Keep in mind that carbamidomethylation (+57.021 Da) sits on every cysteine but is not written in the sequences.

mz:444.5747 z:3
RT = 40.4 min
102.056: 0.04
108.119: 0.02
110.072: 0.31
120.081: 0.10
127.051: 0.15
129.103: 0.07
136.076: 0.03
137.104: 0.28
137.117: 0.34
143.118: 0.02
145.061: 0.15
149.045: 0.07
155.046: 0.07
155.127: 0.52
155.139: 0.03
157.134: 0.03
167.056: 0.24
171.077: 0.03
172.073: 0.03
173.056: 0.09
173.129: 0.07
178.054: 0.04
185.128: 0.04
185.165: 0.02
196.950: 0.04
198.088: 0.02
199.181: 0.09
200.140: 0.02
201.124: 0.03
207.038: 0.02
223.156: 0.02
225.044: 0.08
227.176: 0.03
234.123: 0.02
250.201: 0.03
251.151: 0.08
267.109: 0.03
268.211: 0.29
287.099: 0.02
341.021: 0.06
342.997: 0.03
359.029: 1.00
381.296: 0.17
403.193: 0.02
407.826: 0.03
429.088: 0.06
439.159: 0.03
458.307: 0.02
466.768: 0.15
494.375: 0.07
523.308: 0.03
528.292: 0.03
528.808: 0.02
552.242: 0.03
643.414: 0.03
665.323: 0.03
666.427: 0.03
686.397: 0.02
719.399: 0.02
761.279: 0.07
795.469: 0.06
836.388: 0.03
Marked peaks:
y1 155.127
y2 268.211
y3 381.296
y4 494.375
y6 666.427
y7 795.469
y8^2 466.768
y9^2 523.308
b2 173.056
b3 287.099
y1-H2O 137.117
y2-H2O 250.201
b2-H2O 155.046
a2 145.061
HEGD internal 439.159
immonium E 102.056
immonium H 110.072
Candidate: DGNLHEGDIILK[Label:13C(6)15N(2)] (99%)
Mods: a heavy SILAC label on K12
Calculated mass: 1330.6972 Da
Precursor mass error: +3.8 ppm
Share of listed intensity explained: 43%
Bonds covered: 9 of 11
Source protein: Tight junction protein 2 (TJP2, Q9UDY2)
Residues: 341-352
Observed mass: 1330.702 Da
Order taken from the database: D1-G2, G7-D8

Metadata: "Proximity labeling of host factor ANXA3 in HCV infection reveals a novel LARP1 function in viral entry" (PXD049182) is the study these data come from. Conditions of this sample: organism: Homo sapiens; hepatitis C virus; strain: Huh7.5; material: cell lysate streptavidin pull-down; extract: biotinylated proteins, streptavidin enrichment, in-gel trypsin digest. Protease used: trypsin. Tandem mass spectra were obtained on Q Exactive by means of HCD fragmentation.